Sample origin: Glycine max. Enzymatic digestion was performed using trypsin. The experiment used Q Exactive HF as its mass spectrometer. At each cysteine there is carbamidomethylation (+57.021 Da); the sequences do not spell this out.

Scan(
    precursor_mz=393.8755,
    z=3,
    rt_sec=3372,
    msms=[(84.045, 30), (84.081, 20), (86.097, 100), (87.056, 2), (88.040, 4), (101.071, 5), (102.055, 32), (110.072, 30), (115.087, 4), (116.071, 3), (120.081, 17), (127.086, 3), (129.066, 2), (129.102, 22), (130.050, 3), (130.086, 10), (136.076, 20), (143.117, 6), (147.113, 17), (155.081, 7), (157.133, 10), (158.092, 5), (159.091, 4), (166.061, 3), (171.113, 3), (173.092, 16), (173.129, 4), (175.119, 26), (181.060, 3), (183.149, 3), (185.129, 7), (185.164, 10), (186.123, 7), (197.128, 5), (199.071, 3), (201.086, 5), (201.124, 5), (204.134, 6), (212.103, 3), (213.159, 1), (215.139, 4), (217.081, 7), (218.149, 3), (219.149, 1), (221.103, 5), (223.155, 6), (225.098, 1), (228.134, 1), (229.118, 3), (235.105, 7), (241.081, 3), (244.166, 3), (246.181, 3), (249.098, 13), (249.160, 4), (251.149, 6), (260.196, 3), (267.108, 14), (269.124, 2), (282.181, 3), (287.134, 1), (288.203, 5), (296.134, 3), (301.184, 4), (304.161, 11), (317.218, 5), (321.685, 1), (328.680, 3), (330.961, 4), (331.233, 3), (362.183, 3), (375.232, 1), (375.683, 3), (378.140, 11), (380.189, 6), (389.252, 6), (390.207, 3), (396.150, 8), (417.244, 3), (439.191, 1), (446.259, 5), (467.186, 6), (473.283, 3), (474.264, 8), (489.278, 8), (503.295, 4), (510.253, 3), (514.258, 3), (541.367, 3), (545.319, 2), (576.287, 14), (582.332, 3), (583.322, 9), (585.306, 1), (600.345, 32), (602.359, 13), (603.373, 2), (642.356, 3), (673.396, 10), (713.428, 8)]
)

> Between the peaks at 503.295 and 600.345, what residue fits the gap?
The residue matching the gap of 97.050 is proline (P), residue mass 97.053.

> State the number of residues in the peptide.
Peptide length = 10 residues.

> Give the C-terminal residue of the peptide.
R = arginine.

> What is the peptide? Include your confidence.
AEEHLPNTLR
Match confidence: very high, 99%
Other candidates: none

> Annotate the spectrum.
y1 +R at 175.119, y2 +L at 288.203, y3 +T at 389.252, y4 +N at 503.295, y5 +P at 600.345, y6 +L at 713.428, b2 +AE at 201.086, b4 +EH at 467.186, y1-NH3 at 158.092, y3-H2O^2 at 186.123, y5-H2O at 582.332, y5-NH3 at 583.322, a2 at 173.092, a4 at 439.191, int. EHL-H2O at 362.183, int. EEH-H2O at 378.140, int. EHL at 380.189, int. EEH at 396.150, imm(E-H2O) at 84.045, imm(L/I) at 86.097, imm(N) at 87.056, imm(E) at 102.055, imm(H) at 110.072

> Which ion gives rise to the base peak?
Identity of m/z 86.097: imm(L/I) - the immonium ion of leucine or isoleucine.

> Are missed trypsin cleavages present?
The peptide contains none.